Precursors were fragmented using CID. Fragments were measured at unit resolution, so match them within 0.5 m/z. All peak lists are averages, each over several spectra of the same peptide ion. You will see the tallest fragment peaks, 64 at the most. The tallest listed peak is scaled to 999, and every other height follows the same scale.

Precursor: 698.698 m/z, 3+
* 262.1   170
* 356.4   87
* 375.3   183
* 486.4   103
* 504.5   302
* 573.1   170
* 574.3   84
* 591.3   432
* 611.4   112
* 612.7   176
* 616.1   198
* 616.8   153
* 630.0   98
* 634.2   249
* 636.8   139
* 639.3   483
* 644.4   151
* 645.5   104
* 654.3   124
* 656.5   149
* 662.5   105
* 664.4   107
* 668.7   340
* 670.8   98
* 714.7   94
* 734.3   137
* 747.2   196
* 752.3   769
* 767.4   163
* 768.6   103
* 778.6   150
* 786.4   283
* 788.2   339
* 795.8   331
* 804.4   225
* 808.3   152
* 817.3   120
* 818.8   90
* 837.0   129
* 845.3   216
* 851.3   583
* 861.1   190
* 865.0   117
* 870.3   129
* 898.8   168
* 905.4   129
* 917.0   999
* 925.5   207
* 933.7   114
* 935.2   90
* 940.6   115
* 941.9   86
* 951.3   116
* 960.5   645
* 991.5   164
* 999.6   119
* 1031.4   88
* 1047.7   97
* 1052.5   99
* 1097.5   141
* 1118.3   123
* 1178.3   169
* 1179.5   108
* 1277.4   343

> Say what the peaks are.
262.1  y2
375.3  y3
504.5  y4
591.3  y5
817.3  y7
788.2  y14(2+)
870.3  y15(2+)
991.5  y17(2+)
634.2  b5
1178.3  b10
1277.4  b11
639.3  b11(2+)
752.3  b13(2+)
795.8  b14(2+)
917.0  b16(2+)
960.5  b17(2+)
851.3  b15-H2O(2+)
1047.7  y9 or b9
1179.5  b10 M+1

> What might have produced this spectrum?
LLEYDNIEGMVLLSELSR
Match confidence: very high

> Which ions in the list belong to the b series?
b5, b10, b11, b13, b14, b16 and b17.

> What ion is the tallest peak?
The peak at m/z 917.0 belongs to b16(2+), i.e. the first 16 residues (LLEYDNIEGMVLLSEL), charge 2+.

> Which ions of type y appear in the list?
y2, y3, y4, y5, y7, y14, y15 and y17.